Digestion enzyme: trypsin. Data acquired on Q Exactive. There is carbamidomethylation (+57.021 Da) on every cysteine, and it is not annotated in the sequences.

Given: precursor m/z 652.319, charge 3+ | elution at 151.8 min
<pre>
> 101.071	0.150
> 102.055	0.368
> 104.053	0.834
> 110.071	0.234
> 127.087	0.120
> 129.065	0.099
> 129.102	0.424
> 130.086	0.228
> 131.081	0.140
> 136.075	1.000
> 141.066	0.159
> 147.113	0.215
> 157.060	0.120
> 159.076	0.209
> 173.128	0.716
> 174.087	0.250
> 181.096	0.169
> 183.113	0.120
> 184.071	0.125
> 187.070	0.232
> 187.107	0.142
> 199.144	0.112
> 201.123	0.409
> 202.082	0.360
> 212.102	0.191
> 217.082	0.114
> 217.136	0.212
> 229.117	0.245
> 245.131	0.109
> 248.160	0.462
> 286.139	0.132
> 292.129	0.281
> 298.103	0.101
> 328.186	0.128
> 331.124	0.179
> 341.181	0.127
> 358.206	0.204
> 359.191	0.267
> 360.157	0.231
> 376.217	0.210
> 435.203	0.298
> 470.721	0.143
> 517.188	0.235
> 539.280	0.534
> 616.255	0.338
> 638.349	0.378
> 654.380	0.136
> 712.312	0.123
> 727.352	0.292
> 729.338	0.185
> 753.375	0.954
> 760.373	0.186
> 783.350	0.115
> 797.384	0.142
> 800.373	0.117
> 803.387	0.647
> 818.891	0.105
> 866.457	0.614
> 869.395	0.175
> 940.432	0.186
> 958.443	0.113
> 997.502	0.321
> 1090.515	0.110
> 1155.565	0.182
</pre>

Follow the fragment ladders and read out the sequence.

The precursor appears at m/z 652.319 with charge 3+; its neutral mass is 1953.935 Da.

Here is the y series, read from the C-terminus and starting from water plus a proton (19.018):
y1 147.113: +128.095 = K
y2 248.160: +101.047 = T
y3 376.217: +128.057 = Q
y4 539.280: +163.063 = Y
y5 638.349: +99.069 = V
y6 753.375: +115.026 = D
y7 866.457: +113.082 = L/I
y8 997.502: +131.045 = M
y10 1155.565: +158.063 = a gap consistent with A + S, or G + T
Remaining mass between the last y ion and MH+: 799.38 = residues not identified by this step

For the b series, read from the N-terminus and start from a proton (1.007):
b2 202.082: +201.075 = a gap consistent with N + S
b3 331.124: +129.042 = E
b(n) 517.188: +186.064 = a gap consistent with W, or A + D, or E + G
b(n) 616.255: +99.067 = V
b(n) 729.338: +113.083 = L/I
b(n) 800.373: +71.035 = A
b(n) 958.443: +158.070 = a gap consistent with A + S, or G + T

Together the steps give (201.075 Da)E(186.064 Da)VLA(158.070 Da)MLDVYQTK, with each open stretch written as its mass. Read L as L or I.

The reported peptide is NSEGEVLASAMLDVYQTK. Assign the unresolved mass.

NS accounts for the 201.075 gap (calc. 201.075).
GE accounts for the 186.064 gap (calc. 186.064).
SA accounts for the 158.070 gap (calc. 158.069).
Peptide mass: 1953.935 Da (calculated).

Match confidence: 0.99
Assigned peaks: y1 147.11, y2 248.16, y3 376.22, y4 539.28, y5 638.35, y6 753.38, y7 866.46, y8 997.50, y10 1155.57, b2 202.08, b3 331.12, b5 517.19, b6 616.26, b7 729.34, b8 800.37, b10 958.44, y1-H2O 129.10, y1-NH3 130.09, y3-H2O 358.21, y3-NH3 359.19, b2-H2O 184.07, b7-NH3 712.31, b8-NH3 783.35, b9-H2O 869.40, b10-H2O 940.43, a2 174.09, AS-CO internal 131.08, AS-H2O internal 141.07, AS internal 159.08, EG internal 187.07, EV-CO internal 201.12, SE internal 217.08, ML-CO internal 217.14, EV internal 229.12, ML internal 245.13, GEV internal 286.14, YQ internal 292.13, LDV internal 328.19, MLD internal 360.16, immonium Q 101.07, immonium E 102.06, immonium M 104.05, immonium Y 136.08